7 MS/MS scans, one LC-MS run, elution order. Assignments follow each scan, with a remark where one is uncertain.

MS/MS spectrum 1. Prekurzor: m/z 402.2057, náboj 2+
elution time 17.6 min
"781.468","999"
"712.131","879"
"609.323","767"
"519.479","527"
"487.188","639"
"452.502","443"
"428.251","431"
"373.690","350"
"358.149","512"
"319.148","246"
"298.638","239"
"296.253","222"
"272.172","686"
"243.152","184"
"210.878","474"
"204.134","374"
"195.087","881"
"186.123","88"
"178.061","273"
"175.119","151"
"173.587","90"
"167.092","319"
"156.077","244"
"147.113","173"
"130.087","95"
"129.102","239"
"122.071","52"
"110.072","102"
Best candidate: GHYT[Formyl]IGK
Probability: 0.90
Molecular formula: C36H54N10O11; Bonds covered: 6 of 6; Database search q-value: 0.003; Measured neutral mass: 802.397 Da
Fragment annotation: 110.072 [H immonium]; 129.102 [y1-H2O]; 130.087 [y1-NH3]; 147.113 [y1]; 167.092 [a2]; 186.123 [y2-H2O]; 195.087 [b2]; 204.134 [y2]; 358.149 [b3]; 373.690 [y6 2+]; 428.251 [y4-H2O]; 487.188 [b4]; 609.323 [y5]

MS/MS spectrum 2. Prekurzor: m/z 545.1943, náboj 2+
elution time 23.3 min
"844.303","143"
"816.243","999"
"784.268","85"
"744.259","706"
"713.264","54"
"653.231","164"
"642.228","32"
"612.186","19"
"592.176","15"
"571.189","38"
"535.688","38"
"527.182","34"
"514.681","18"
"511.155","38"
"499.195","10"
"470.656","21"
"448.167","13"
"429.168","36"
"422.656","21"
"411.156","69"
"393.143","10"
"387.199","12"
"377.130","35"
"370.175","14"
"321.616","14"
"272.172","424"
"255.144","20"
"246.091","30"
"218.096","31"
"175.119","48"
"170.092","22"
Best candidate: NMMAAC[Carbamidomethyl]DPR and an aluminium ion in place of three protons (+23.958 Da), position not fixed by the fragments
Probability: 0.90
Measured neutral mass: 1088.374 Da
Fragment annotation: 175.119 [y1]; 218.096 [a2]; 246.091 [b2]; 255.144 [y2-NH3]; 272.172 [y2]; 321.616 [y5 2+]; 377.130 [b3]; 393.143 [y3-H2O]; 411.156 [y3]; 422.656 [y7 2+]; 448.167 [b4]; 571.189 [y4]; 642.228 [y5]; 713.264 [y6]; 844.303 [y7]

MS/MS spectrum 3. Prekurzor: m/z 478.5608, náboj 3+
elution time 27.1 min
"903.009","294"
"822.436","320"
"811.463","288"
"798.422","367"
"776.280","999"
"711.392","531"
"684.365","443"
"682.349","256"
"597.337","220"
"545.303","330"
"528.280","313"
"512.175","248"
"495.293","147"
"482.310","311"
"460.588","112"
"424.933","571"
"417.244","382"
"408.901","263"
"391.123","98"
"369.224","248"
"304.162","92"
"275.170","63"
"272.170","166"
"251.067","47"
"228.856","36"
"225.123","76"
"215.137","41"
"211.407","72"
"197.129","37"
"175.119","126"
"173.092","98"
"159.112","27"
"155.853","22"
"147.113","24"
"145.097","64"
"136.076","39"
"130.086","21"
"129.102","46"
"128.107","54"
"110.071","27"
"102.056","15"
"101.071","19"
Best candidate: TYHGDSDLQLER
Probability: 0.90
Molecular formula: C60H92N18O23; Bonds covered: 5 of 11; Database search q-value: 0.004; Measured neutral mass: 1432.661 Da
Fragment annotation: 101.071 [Q immonium]; 102.056 [E immonium]; 110.071 [H immonium]; 136.076 [Y immonium]; 175.119 [y1]; 304.162 [y2]; 417.244 [y3]; 528.280 [y4-NH3]; 545.303 [y4]; 776.280 [b7]

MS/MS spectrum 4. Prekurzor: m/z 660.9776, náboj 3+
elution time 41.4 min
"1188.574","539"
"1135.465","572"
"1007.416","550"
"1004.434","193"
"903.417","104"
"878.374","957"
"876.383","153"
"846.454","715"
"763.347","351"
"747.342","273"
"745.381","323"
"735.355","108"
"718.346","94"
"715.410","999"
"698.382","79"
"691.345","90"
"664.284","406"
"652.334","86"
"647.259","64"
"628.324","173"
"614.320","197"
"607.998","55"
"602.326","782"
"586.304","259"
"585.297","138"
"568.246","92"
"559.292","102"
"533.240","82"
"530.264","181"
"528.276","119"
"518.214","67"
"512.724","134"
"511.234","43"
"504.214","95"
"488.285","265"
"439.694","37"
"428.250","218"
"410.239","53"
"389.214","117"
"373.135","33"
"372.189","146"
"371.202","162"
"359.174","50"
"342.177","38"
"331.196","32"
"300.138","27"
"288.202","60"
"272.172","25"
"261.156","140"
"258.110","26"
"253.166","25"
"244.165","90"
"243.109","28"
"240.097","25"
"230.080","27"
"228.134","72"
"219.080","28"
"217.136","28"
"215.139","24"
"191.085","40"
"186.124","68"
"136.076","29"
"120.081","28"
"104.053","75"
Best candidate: MSMK[Carbamidomethyl]EVDEQMLNVQNK
Probability: 0.40
Not ruled out: MSMKE[Carbamidomethyl]VDEQMLNVQNK (0.20); MSM[Carbamidomethyl]KEVDEQMLNVQNK (0.15)
Localization is not certain.
Measured neutral mass: 1979.911 Da
Fragment annotation for the leading candidate: 104.053 [M immonium]; 191.085 [a2]; 219.080 [b2]; 228.134 [internal LN]; 240.097 [internal EQ-H2O]; 243.109 [internal QN]; 258.110 [internal EQ]; 261.156 [y2]; 342.177 [internal NVQ]; 359.174 [internal MLN]; 371.202 [y3-H2O]; 372.189 [y3-NH3]; 373.135 [internal DEQ]; 389.214 [y3]; 439.694 [b7 2+]; 488.285 [y4]; 504.214 [b8 2+]; 518.214 [b4-NH3]; 533.240 [internal SMK[Carbamidomethyl]E]; 568.246 [b9 2+]; 585.297 [y5-NH3]; 602.326 [y5]; 647.259 [b5-NH3]; 664.284 [b5]; 698.382 [y6-NH3]; 715.410 [y6]; 735.355 [a6]; 763.347 [b6]; 846.454 [y7]; 878.374 [b7]; 1007.416 [b8]; 1135.465 [b9]

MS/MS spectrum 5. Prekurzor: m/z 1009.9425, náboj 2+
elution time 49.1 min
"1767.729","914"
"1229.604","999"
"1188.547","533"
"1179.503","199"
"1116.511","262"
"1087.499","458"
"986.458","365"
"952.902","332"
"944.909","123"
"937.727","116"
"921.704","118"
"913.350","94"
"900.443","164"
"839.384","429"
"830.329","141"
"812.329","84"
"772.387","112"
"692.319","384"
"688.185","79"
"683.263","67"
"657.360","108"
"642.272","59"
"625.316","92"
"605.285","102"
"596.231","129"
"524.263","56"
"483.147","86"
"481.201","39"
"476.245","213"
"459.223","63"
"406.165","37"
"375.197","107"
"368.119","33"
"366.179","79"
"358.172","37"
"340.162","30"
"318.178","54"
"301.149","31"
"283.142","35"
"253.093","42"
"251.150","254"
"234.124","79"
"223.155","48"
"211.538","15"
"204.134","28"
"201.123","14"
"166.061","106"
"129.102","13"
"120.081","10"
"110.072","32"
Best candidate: IHDDDSFTTFFSETGNGK with an M+1 precursor
Probability: 0.99
Molecular formula: C88H124N22O33; Bonds covered: 16 of 17; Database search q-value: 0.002; Protein match: Tubulin alpha-8 chain (TUBA8, Q2HJB8); Measured neutral mass: 2017.870 Da (M+1 peak)
Fragment annotation: 110.072 [H immonium]; 120.081 [F immonium]; 129.102 [y1-H2O]; 204.134 [y2]; 223.155 [a2]; 251.150 [b2]; 253.093 [internal HD]; 301.149 [y3-NH3]; 318.178 [y3]; 358.172 [y4-NH3]; 366.179 [b3]; 368.119 [internal HDD]; 375.197 [y4]; 459.223 [y5-NH3]; 476.245 [y5]; 481.201 [b4]; 483.147 [internal HDDD]; 596.231 [b5]; 605.285 [y6]; 683.263 [b6]; 692.319 [y7]; 812.329 [b7-H2O]; 830.329 [b7]; 839.384 [y8]; 952.902 [y17 2+]; 986.458 [y9]; 1087.499 [y10]; 1179.503 [b10]; 1188.547 [y11]; 1767.729 [y16]

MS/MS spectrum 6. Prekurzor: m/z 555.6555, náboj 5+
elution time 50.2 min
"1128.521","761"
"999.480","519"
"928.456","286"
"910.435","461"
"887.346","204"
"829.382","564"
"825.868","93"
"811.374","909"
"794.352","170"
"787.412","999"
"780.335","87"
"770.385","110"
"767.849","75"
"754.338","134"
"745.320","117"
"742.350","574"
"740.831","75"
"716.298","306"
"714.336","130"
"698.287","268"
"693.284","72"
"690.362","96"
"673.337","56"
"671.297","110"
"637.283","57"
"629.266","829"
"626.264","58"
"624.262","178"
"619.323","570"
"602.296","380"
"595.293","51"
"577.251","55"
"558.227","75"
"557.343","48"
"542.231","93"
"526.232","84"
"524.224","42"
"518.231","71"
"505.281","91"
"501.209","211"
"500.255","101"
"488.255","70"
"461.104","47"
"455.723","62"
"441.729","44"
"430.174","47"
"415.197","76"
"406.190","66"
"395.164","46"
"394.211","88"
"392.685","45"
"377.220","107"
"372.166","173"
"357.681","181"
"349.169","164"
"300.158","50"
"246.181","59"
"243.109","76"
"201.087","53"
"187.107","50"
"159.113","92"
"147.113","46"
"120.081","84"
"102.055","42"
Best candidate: AYHEQLSVAEITSSC[Carbamidomethyl]FEPN[Deamidated]SQM[Oxidation]VK with an M+2 precursor
Probability: 0.55
Not ruled out: AYHEQLSVAEITSSC[Carbamidomethyl]FEPNSQ[Deamidated]M[Oxidation]VK with an M+2 precursor (0.20); AYHEQLSVAEITSSC[Carbamidomethyl]FEP[Oxidation]NSQMVK with an M+3 precursor (0.10)
Protein match: Tubulin alpha-8 chain (TUBA8, Q2HJB8); Measured neutral mass: 2773.241 Da (M+2 peak)
Fragment annotation for the leading candidate: 102.055 [E immonium]; 120.081 [F immonium]; 147.113 [y1]; 159.113 [internal SV-CO]; 187.107 [internal SV]; 201.087 [internal AE]; 246.181 [y2]; 300.158 [internal VAE]; 372.166 [b3]; 395.164 [internal HEQ]; 406.190 [b7-H2O 2+]; 415.197 [b7 2+]; 430.174 [internal YHE]; 455.723 [b8-H2O 2+]; 500.255 [b9 2+]; 501.209 [b4]; 558.227 [internal YHEQ]; 629.266 [b5]; 742.350 [b6]; 811.374 [b7-H2O]; 829.382 [b7]; 910.435 [b8-H2O]; 928.456 [b8]; 999.480 [b9]; 1128.521 [b10]

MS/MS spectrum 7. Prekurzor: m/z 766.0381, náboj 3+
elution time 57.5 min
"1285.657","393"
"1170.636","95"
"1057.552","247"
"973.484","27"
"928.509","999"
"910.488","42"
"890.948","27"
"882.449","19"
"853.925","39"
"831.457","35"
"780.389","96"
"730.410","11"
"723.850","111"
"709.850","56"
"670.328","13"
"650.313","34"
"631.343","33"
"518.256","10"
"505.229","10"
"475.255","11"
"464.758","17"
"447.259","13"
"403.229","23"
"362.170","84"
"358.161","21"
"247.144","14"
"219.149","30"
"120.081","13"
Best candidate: SGAFGHLFRPDNFIFGQSGAGN
Probability: 0.90
Molecular formula: C104H146N30O30; Bonds covered: 6 of 21; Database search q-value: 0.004; Protein match: Tubulin beta-3 chain (TUBB3, Q2T9S0); Measured neutral mass: 2295.092 Da
Fragment annotation: 120.081 [F immonium]; 650.313 [b12 2+]; 670.328 [b7]; 723.850 [b13 2+]; 780.389 [b14 2+]; 853.925 [b15 2+]; 973.484 [b9]

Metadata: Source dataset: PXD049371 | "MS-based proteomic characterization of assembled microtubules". Material from Bos taurus was analysed. The sample: material: purified brain tubulin; treatment: none (purified tubulin). Proteolysis: trypsin. The spectra were recorded on Q Exactive HF.